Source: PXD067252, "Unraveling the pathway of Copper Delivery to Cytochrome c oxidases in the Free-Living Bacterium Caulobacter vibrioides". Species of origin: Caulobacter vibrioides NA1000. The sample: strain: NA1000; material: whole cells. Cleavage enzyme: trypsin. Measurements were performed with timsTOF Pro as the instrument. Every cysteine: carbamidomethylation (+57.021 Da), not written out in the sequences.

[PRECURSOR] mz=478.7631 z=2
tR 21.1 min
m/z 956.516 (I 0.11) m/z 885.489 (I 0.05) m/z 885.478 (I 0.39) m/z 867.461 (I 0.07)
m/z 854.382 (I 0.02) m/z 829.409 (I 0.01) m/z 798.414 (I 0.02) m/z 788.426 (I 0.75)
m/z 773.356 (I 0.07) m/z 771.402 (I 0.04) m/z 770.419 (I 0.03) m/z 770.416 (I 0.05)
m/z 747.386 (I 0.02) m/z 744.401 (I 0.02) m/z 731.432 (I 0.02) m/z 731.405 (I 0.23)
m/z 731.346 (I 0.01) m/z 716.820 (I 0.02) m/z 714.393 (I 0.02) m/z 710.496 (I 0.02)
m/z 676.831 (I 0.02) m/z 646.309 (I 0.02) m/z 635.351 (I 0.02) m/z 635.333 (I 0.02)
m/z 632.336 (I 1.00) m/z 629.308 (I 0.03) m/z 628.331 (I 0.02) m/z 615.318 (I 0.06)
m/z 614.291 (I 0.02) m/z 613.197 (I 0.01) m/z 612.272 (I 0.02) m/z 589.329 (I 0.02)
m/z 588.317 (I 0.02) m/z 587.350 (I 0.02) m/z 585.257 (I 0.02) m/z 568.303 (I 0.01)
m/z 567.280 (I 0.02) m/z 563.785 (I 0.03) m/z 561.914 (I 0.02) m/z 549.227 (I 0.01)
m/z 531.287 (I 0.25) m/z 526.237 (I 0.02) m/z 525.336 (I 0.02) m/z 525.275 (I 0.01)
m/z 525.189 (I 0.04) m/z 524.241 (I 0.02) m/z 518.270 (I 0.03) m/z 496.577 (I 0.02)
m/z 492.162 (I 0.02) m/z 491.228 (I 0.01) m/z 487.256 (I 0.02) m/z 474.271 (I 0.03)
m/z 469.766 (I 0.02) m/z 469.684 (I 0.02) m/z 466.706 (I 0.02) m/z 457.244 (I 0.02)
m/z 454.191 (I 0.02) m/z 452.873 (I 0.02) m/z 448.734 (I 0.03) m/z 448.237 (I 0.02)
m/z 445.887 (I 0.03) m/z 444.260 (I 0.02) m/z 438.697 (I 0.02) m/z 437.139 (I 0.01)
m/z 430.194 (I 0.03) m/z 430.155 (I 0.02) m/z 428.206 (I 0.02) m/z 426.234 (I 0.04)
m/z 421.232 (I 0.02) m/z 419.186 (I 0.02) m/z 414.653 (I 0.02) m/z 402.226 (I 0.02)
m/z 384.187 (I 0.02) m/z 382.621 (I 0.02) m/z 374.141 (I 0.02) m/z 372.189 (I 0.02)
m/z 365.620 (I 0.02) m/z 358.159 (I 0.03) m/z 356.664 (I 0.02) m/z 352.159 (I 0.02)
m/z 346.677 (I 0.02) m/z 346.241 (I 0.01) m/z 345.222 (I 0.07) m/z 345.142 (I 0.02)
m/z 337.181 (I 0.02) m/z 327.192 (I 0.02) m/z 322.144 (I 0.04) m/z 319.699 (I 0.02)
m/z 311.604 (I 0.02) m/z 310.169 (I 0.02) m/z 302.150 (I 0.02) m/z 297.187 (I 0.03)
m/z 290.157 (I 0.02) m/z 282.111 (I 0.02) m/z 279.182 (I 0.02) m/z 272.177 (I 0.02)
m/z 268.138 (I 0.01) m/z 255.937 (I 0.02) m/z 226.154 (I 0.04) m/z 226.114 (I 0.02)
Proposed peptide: APGVTGEGLR
Match probability: 99%
Competing matches: n/a
PTMs: none
Molecular formula: C40H69N13O14
Theoretical neutral mass: 955.5087 Da
Mass error: +3.1 ppm
Matched intensity: 63%
Bond coverage: 7 of 9
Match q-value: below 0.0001
Protein's organism: Caulobacter vibrioides
Precursor neutral mass: 955.512 Da
Fragment matches:
- 345.142: internal TGEG
- 345.222: y(3)
- 426.234: b(5)
- 457.244: y(4)-NH3
- 474.271: y(4)
- 531.287: y(5)
- 632.336: y(6)
- 731.405: y(7)
- 770.416: y(8)-H2O
- 771.402: y(8)-NH3
- 788.426: y(8)
- 867.461: y(9)-H2O
- 885.478: y(9)
- 956.516: precursor